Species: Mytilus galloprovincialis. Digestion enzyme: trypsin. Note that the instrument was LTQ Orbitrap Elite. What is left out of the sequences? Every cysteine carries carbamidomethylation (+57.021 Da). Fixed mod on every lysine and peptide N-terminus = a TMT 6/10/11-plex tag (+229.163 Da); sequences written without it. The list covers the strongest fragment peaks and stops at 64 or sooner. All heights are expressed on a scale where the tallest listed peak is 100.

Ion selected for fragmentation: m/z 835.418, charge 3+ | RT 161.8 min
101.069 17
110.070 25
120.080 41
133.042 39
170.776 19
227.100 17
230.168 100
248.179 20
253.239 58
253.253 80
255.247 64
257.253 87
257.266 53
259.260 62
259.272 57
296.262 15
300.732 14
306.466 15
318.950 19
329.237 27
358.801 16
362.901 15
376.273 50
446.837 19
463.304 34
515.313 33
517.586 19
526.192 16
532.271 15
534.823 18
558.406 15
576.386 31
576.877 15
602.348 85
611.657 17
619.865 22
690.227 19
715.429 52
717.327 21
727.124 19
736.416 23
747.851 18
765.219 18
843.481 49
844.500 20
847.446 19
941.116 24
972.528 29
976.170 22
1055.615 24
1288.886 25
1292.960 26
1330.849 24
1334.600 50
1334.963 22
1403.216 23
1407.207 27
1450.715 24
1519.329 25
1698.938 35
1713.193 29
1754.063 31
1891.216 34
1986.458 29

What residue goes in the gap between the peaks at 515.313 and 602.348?
The step is 87.035; serine (S) has residue mass 87.032 and matches it.

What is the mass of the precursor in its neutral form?
The calculation (m/z − 1.00728) × 3 returns 2503.232 Da.

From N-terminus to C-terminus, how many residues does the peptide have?
17 amino acid residues.

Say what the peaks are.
[(101.069, "immonium Q"), (120.080, "immonium F"), (133.042, "immonium C(cam)"), (230.168, "intact tag"), (329.237, "b1"), (376.273, "y1"), (463.304, "y2"), (515.313, "b2"), (576.386, "y3"), (602.348, "b3"), (715.429, "b4"), (736.416, "y4"), (843.481, "b5"), (972.528, "b6"), (1334.600, "b9")]

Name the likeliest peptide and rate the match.
VWSIQECSDVFSTCLSK (almost certain)

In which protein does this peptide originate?
SUMO-activating enzyme subunit (MGAL_10B038959, A0A8B6ET84), residues 305 to 321.

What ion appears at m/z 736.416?
mz=736.416; ion=y4; description=the last 4 residues (CLSK), charge 1+